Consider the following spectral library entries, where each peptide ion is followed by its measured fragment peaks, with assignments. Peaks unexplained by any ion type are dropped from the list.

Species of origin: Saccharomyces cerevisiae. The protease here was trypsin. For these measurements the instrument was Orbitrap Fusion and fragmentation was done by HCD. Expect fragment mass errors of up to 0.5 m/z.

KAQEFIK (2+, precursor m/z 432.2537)
[120.05,39%] [imm(F)]
[129.04,100%] [y1-H2O]
[147.09,61%] [y1]
[183.15,10%] [b2-NH3]
[200.14,18%] [b2]
[260.12,18%] [y2]
[440.17,13%] [b4-NH3]
[457.16,14%] [b4]
[587.21,14%] [b5-NH3]
[604.21,16%] [b5]
[647.34,10%] [y5-NH3]
[664.40,9%] [y5]
[735.37,33%] [y6]
[736.37,14%] [y6 isotope]
Estimated probability: 0.99

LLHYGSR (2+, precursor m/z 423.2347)
[110.21,8%] [imm(H)]
[136.04,17%] [imm(Y)]
[157.09,7%] [y1-H2O]
[175.14,8%] [y1]
[199.07,21%] [a2]
[227.12,8%] [b2]
[301.12,12%] [y3-H2O or y5-H2O++]
[310.22,100%] [y5++]
[319.12,26%] [y3]
[346.13,8%] [b3-H2O]
[364.15,11%] [b3]
[366.86,13%] [y6++]
[482.16,58%] [y4]
[483.14,14%] [y4 isotope]
[619.30,30%] [y5]
[620.27,7%] [y5 isotope]
Estimated probability: 0.95

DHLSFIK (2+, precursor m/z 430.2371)
[120.00,84%] [imm(F)]
[129.08,55%] [y1-H2O]
[147.03,68%] [y1]
[225.03,51%] [a2]
[235.12,17%] [b2-H2O]
[253.08,100%] [b2]
[260.15,18%] [y2]
[348.13,15%] [b3-H2O]
[366.14,41%] [b3]
[367.15,14%] [b3 isotope]
[421.53,83%] [prec-H2O++]
[435.16,20%] [b4-H2O]
[453.09,15%] [b4]
[494.24,26%] [y4]
[600.23,19%] [b5]
[607.32,36%] [y5]
Estimated probability: 0.99